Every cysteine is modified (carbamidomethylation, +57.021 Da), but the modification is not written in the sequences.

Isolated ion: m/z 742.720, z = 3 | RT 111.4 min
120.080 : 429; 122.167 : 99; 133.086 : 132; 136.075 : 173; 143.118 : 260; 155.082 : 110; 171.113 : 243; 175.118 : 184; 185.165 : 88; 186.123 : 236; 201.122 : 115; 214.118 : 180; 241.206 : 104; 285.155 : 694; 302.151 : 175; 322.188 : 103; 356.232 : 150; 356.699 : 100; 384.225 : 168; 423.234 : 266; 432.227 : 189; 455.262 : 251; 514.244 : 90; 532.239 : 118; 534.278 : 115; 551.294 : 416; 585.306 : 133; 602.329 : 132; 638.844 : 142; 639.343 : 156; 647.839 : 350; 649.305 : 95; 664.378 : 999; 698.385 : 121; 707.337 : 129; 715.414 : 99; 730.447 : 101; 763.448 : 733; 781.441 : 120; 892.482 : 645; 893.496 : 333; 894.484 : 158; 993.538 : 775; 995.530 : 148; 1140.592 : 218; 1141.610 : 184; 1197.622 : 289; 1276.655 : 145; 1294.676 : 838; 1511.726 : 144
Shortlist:
* AVNVAFLGCPGFTEVLQTFR - 99%
PTMs: only the fixed ones
Theoretical neutral mass: 2225.1303 Da
Explained intensity: 79%
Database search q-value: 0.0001
Protein: D-2-hydroxyglutarate dehydrogenase, mitochondrial (D2hgdh, P84850)
Taxon: Rattus norvegicus
Measured neutral mass: 2225.138 Da
Order not fixed by the main ion series: A1-V2, G8-C9
Ion assignments: [(120.080, "immonium F"), (143.118, "a2"), (155.082, "int PG"), (171.113, "b2"), (175.118, "y1"), (186.123, "int VN-CO"), (214.118, "int VN"), (285.155, "b3"), (302.151, "int PGF"), (322.188, "y2"), (384.225, "b4"), (423.234, "y3"), (455.262, "b5"), (532.239, "int PGFTE"), (551.294, "y4"), (585.306, "b6-NH3"), (602.329, "b6"), (638.844, "y11-H2O++"), (639.343, "y11-H2O++ iso1"), (647.839, "y11++"), (664.378, "y5"), (698.385, "b7-NH3"), (715.414, "b7"), (763.448, "y6"), (892.482, "y7"), (993.538, "y8"), (1140.592, "y9"), (1197.622, "y10"), (1276.655, "y11-H2O"), (1294.676, "y11"), (1511.726, "y13")]

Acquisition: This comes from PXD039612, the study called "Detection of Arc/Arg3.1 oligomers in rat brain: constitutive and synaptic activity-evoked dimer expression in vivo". The sample derives from Rattus norvegicus. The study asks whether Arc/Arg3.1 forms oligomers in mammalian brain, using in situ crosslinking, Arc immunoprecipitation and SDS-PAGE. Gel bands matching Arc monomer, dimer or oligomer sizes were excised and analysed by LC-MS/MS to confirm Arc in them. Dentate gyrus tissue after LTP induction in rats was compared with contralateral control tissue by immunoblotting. Enzyme: trypsin. Fragment spectra were generated by HCD and measured on Orbitrap Exploris 480.